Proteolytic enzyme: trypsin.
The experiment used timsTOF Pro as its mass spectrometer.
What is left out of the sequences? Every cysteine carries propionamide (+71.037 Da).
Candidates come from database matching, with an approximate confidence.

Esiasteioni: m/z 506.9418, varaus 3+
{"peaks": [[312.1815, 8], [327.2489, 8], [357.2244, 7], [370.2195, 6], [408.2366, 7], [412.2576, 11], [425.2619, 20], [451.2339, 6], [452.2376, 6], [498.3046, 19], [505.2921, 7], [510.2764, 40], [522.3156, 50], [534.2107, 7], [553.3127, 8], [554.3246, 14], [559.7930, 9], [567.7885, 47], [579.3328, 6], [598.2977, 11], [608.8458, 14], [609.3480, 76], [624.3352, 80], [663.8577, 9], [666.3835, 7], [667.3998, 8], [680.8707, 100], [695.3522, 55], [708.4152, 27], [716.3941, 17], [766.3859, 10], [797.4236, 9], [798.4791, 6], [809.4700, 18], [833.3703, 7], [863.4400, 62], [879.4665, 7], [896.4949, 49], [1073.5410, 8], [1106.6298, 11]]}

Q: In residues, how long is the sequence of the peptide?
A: Peptide length = 13 residues.

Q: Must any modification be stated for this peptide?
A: Nope.

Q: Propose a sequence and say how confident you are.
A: SALIDRPAPFFER (prob. 0.99)

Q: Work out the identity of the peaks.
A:
y3 451.2339
y4 598.2977
y5 695.3522
y6 766.3859
y7 863.4400
y8++ 510.2764
y9++ 567.7885
y10++ 624.3352
y11++ 680.8707
y12++ 716.3941
b12-H2O++ 663.8577
LIDR internal 498.3046

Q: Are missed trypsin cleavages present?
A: It has none.

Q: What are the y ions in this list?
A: y3, y4, y5, y6, y7, y8, y9, y10, y11 and y12.